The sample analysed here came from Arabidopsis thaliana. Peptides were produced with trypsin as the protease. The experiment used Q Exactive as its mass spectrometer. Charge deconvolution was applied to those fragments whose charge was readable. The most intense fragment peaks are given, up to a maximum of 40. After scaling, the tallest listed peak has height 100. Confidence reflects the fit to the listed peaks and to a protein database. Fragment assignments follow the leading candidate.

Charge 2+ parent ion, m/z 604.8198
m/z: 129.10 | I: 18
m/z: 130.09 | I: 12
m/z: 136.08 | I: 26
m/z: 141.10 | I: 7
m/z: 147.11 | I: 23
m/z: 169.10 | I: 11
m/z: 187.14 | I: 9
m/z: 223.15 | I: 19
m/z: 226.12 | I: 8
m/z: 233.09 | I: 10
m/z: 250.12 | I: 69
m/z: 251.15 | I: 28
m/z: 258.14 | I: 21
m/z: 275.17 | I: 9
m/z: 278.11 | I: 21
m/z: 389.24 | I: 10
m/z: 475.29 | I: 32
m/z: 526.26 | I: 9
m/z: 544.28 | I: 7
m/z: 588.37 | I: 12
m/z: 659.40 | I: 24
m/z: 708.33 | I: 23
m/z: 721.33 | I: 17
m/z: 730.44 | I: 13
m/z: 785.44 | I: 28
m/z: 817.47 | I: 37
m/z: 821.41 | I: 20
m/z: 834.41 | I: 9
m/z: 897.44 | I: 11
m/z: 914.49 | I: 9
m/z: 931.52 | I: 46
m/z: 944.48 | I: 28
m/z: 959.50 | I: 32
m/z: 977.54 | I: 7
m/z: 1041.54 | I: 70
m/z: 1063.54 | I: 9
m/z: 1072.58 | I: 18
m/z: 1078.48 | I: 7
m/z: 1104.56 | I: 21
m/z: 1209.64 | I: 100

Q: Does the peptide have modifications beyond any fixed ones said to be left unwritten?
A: No reportable modification.

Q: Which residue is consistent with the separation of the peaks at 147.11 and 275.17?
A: The interval measures 128.06 and matches glutamine (Q), residue mass 128.06.

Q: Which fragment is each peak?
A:
250.12 a2
931.52 y9
817.47 y8
475.29 y4
136.08 imm(Y)
659.40 y6
147.11 y1
278.11 b2
258.14 y2-NH3
129.10 y1-H2O
730.44 y7
588.37 y5
130.09 y1-NH3
275.17 y2
914.49 y9-NH3

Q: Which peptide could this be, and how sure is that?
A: NYNSAALSIQK 99%

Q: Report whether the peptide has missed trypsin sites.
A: No missed cleavages.